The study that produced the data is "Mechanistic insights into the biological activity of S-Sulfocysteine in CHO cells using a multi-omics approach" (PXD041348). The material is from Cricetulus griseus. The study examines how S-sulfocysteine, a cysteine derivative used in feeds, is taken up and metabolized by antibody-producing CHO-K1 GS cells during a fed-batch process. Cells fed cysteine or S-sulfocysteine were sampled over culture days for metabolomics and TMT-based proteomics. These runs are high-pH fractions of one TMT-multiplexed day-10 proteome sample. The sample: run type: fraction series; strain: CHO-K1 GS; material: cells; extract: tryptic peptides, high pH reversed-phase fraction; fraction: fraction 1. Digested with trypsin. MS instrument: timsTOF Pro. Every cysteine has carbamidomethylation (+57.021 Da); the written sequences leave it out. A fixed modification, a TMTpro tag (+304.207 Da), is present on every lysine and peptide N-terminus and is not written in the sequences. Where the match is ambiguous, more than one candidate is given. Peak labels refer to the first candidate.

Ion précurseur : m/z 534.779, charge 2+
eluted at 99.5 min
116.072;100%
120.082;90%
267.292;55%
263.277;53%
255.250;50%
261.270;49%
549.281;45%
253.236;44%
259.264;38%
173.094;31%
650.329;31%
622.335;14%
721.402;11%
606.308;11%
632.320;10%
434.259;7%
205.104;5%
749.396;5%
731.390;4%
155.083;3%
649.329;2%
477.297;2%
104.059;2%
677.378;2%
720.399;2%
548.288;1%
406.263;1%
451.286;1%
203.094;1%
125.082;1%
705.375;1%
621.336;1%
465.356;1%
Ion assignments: y1 at 116.072, y2 at 173.094, b1 at 434.259, b2 at 549.281, b3 at 650.329, b4 at 749.396, y2-H2O at 155.083, b3-H2O at 632.320, b4-H2O at 731.390, a1 at 406.263, a3 at 622.335, a4 at 721.402, Imm-F at 120.082
Candidates:
1. EDTVFGP (prob. 99%)
Formula: C42[13C]7H74N8[15N]2O16 | Monoisotopic mass: 1067.5460 Da | Explained intensity: 52% | Bond coverage: 6 of 6 | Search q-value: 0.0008 | Order taken from the database: none